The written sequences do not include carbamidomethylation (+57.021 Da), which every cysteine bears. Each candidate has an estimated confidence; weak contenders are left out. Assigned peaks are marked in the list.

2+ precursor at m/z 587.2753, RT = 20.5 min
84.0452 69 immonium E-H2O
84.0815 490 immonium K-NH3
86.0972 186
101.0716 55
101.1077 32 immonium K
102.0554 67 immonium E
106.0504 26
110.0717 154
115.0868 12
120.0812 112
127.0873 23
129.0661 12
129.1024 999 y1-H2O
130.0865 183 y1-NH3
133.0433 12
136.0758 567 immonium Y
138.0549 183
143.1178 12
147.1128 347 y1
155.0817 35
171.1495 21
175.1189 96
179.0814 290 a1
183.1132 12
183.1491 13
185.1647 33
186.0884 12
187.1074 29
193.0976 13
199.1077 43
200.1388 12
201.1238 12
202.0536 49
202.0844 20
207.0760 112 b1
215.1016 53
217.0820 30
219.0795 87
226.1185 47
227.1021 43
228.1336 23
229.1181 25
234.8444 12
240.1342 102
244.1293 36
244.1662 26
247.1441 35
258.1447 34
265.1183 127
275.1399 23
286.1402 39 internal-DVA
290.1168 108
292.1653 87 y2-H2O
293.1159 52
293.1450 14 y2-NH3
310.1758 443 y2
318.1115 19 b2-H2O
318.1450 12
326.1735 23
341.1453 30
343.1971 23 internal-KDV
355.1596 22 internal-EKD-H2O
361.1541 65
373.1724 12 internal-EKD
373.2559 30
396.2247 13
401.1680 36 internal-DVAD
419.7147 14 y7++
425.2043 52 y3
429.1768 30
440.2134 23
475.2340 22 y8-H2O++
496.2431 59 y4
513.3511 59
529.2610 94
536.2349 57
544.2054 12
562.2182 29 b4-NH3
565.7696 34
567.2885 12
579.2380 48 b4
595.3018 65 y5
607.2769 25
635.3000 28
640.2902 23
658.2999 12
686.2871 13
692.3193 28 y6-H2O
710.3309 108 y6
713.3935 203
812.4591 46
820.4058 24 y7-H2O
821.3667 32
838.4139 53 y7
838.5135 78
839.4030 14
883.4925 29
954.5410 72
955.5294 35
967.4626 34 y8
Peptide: [Carbamyl]-YEKDVADYK - high, 99%
Modifications: carbamylation on the N-terminus
Calculated mass: 1172.5350 Da
Precursor error: +0.9 ppm
Protein match: High mobility group protein B3 (HMGB3, O15347)
Protein's organism: Homo sapiens
Neutral mass: 1172.536 Da

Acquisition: The sample under study is from Homo sapiens. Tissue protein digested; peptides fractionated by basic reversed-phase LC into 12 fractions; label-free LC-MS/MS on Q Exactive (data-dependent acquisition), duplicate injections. The sample: material: lung tissue; clinical group: lung squamous cell carcinoma tumor; method: label-free LC-MS/MS, Q Exactive, basic reversed-phase fractionation; fraction: bRPLC fraction 09. The peptides result from digestion with trypsin. Precursor fragmentation: HCD.